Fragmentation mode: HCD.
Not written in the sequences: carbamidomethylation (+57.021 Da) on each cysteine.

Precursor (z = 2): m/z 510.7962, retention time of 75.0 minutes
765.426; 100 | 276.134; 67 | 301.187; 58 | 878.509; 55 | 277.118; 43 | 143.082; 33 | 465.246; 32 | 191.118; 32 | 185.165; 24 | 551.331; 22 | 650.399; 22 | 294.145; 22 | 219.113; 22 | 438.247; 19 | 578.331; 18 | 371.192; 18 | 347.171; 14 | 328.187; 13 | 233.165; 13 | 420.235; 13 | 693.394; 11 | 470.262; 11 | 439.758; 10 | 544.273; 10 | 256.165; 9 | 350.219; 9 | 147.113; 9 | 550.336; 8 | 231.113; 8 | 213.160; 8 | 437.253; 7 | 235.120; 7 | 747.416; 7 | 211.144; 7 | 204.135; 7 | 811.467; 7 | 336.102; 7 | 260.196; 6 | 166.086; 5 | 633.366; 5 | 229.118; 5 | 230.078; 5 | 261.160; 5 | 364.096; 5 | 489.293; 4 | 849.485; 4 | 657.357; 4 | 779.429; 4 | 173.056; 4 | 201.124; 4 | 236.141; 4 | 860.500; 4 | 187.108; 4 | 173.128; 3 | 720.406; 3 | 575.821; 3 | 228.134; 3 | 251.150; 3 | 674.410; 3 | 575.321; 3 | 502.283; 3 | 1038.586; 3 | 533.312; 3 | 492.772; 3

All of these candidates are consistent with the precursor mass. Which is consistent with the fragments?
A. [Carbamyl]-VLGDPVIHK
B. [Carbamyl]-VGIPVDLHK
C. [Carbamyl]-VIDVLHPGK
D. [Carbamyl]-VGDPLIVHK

The answer is [Carbamyl]-VIDVLHPGK, option C. Compare the matched b and y ions: 6 for A, 4 for B, 14 for C and 4 for D.

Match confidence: 99%
Peak assignments: 143.08: b1 | 147.11: y1 | 185.17: internal VL-CO | 187.11: y2-NH3 | 201.12: internal ID-CO | 204.14: y2 | 213.16: internal VL | 229.12: internal ID | 235.12: internal HP | 251.15: internal LH | 256.17: b2 | 301.19: y3 | 328.19: internal IDV | 350.22: internal VLH | 371.19: b3 | 420.24: y4-H2O | 438.25: y4 | 439.76: y8(2+) | 465.25: internal DVLH | 470.26: b4 | 502.28: precursor-NH3(2+) | 551.33: y5 | 633.37: y6-NH3 | 650.40: y6 | 720.41: b6 | 747.42: y7-H2O | 765.43: y7 | 860.50: y8-H2O | 878.51: y8